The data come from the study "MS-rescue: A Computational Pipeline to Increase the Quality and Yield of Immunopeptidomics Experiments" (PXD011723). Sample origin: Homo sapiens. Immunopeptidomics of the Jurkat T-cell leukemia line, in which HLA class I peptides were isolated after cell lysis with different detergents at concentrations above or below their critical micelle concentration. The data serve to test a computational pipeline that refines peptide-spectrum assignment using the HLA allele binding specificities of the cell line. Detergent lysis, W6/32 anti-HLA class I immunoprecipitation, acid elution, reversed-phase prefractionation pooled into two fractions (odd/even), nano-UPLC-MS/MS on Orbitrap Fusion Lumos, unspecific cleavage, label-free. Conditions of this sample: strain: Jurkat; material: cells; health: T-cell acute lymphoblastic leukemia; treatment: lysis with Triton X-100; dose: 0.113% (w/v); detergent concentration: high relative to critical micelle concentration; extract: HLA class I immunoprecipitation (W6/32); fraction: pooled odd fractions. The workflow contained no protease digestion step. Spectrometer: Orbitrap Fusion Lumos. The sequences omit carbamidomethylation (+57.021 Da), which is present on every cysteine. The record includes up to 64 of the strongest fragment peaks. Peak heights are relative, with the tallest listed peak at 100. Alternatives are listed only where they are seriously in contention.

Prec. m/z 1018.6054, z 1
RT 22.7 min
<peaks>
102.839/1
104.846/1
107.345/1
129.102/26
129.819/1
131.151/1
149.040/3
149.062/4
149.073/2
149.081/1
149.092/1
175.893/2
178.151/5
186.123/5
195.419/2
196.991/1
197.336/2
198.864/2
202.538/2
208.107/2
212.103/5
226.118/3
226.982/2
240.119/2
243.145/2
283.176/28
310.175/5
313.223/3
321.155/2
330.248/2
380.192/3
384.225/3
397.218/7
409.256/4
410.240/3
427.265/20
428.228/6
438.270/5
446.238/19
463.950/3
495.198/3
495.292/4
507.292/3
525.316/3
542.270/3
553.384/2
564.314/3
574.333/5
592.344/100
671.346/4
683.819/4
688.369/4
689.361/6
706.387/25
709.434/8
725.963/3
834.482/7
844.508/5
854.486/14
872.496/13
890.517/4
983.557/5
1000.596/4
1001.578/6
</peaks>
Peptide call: ALKNPGKYK
Estimated confidence: 99%
Mass error: +1.0 ppm
Explained intensity: 76%
Bonds covered: 7 of 8
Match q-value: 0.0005
Source protein: S-formylglutathione hydrolase (ESD, P10768)
Neutral mass: 1017.598 Da
Order not shown by the fragments: A1-L2
Matched peaks:
<peaks>
102.839/1 (n/a)
104.846/1 (n/a)
107.345/1 (n/a)
129.102/26 (y1-H2O)
129.819/1 (n/a)
131.151/1 (n/a)
149.040/3 (n/a)
149.062/4 (n/a)
149.073/2 (n/a)
149.081/1 (n/a)
149.092/1 (n/a)
175.893/2 (n/a)
178.151/5 (n/a)
186.123/5 (int(GK))
195.419/2 (n/a)
196.991/1 (n/a)
197.336/2 (n/a)
198.864/2 (n/a)
202.538/2 (n/a)
208.107/2 (n/a)
212.103/5 (int(NP))
226.118/3 (n/a)
226.982/2 (n/a)
240.119/2 (n/a)
243.145/2 (int(KN))
283.176/28 (int(PGK))
310.175/5 (y2)
313.223/3 (b3)
321.155/2 (n/a)
330.248/2 (n/a)
380.192/3 (n/a)
384.225/3 (n/a)
397.218/7 (int(KNPG))
409.256/4 (b4-H2O)
410.240/3 (b4-NH3)
427.265/20 (b4)
428.228/6 (n/a)
438.270/5 (y3)
446.238/19 (int(PGKY))
463.950/3 (n/a)
495.198/3 (n/a)
495.292/4 (y4)
507.292/3 (b5-NH3)
525.316/3 (n/a)
542.270/3 (n/a)
553.384/2 (n/a)
564.314/3 (b6-NH3)
574.333/5 (n/a)
592.344/100 (y5)
671.346/4 (n/a)
683.819/4 (n/a)
688.369/4 (n/a)
689.361/6 (y6-NH3)
706.387/25 (y6)
709.434/8 (b7)
725.963/3 (n/a)
834.482/7 (y7)
844.508/5 (n/a)
854.486/14 (b8-H2O)
872.496/13 (b8)
890.517/4 (n/a)
983.557/5 (n/a)
1000.596/4 (p-H2O)
1001.578/6 (p-NH3)
</peaks>